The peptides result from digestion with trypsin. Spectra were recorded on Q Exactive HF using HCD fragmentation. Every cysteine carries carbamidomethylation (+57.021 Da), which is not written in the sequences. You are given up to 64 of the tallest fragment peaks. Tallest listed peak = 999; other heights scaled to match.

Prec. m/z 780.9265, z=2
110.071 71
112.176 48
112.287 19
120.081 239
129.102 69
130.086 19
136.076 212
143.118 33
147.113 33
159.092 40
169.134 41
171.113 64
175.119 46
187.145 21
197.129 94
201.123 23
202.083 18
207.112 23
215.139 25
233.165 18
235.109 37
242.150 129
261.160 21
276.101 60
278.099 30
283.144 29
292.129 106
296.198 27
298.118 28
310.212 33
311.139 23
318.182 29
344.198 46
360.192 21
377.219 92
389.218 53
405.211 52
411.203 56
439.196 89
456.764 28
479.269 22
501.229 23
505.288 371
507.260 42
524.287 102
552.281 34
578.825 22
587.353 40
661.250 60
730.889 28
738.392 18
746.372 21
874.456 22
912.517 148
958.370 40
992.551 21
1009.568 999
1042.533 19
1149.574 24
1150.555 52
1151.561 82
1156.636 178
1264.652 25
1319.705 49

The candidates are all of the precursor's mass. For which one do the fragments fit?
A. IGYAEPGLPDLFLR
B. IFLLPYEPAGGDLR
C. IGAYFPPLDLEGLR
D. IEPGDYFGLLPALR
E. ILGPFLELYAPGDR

C, which is IGAYFPPLDLEGLR.

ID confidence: 99%
What each peak is: {"immonium F": 120.081, "immonium Y": 136.076, "a2": 143.118, "b2": 171.113, "y1": 175.119, "internal-AY-28": 207.112, "internal-AY": 235.109, "b3": 242.150, "internal-YF-28": 283.144, "internal-GAY": 292.129, "internal-YF": 311.139, "a4": 377.219, "b4": 405.211, "internal-GAYF": 439.196, "y8^2": 456.764, "y9^2": 505.288, "a5": 524.287, "b5": 552.281, "y10^2": 578.825, "y5": 587.353, "y8": 912.517, "y9-17": 992.551, "y9": 1009.568, "y10": 1156.636, "y11": 1319.705}